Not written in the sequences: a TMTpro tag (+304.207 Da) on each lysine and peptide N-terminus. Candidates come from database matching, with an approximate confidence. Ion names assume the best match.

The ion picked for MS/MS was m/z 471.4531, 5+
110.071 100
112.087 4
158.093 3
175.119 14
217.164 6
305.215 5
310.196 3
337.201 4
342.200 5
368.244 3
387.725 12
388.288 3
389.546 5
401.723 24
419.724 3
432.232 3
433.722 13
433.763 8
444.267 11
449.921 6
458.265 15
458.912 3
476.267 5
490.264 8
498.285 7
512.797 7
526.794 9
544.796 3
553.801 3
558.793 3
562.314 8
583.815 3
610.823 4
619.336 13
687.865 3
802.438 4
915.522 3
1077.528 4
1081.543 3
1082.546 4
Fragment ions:
* 175.119 = y1+ +R
* 368.244 = y3++ +QK
* 433.763 = y4++ +M
* 498.285 = y5++ +E
* 562.314 = y6++ +Q
* 619.336 = y7++ +N
* 687.865 = y8++ +H
* 458.912 = y8+++
* 433.722 = b4++
* 490.264 = b5++ +L
* 558.793 = b6++ +H
* 158.093 = y1-NH3+
* 553.801 = y6-NH3++
* 610.823 = y7-NH3++
* 802.438 = b4-CH4SO+
* 915.522 = b5-CH4SO+
* 1081.543 = b12-NH3++
* 110.071 = immonium H
* 112.087 = immonium R-NH3
* 305.215 = intact tag
Proposed peptide: RM[Oxidation]EELHNQEMQKR, 0.99
Mods: oxidation on M2 | Chemical formula: C85[13C]14H167N27[15N]4O30S2 | Precursor mass error: +0.1 ppm | Explained intensity: 61% | Bond coverage: 8 of 12 | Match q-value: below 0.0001 | From protein: Splicing factor, proline- and glutamine-rich (SFPQ, P23246) | Residues: 548-560 | Taxon: Homo sapiens | Precursor neutral mass: 2352.229 Da

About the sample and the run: Organism of origin: Homo sapiens. Experimental condition: strain: LNCaP; material: nuclear lysate. Peptides were generated by digestion with trypsin. Acquisition: HCD on Orbitrap Exploris 480.